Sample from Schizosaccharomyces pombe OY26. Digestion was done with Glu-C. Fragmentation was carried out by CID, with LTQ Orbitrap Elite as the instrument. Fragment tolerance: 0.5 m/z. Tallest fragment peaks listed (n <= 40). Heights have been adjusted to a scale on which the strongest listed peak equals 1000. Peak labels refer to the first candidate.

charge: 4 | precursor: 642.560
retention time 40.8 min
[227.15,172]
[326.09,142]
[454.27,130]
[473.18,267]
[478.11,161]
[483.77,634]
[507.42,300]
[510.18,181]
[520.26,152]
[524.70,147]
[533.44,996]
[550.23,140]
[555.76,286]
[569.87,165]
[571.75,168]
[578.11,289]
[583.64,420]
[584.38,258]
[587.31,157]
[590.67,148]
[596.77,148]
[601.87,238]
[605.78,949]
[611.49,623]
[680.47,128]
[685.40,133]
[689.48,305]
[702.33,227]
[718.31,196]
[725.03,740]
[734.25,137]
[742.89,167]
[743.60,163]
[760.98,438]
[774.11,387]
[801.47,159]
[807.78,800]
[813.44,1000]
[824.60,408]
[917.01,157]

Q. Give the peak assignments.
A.
473.18: y4-H2O
483.77: b13+++
507.42: b14+++
533.44: b9++
550.23: b4
583.64: b16+++
680.47: b12-H2O++
689.48: b12++
718.31: y6
725.03: b13++
742.89: y14-H2O++
774.11: b21+++
807.78: b22+++
824.60: b15++

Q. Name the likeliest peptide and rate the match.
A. {"RQQHDASNQPSQAAQTTINKNTE": "99%"}

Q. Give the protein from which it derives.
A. Maintenance of telomere capping protein 1 (SPCC1322.09, O94548), residues 87 to 109.

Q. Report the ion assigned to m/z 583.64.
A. The ion b16+++ gives the peak at m/z 583.64; it corresponds to the first 16 residues (RQQHDASNQPSQAAQT), charge 3+.

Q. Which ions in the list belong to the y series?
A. y6.

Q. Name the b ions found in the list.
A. b4, b9, b12, b13, b14, b15, b16, b21 and b22.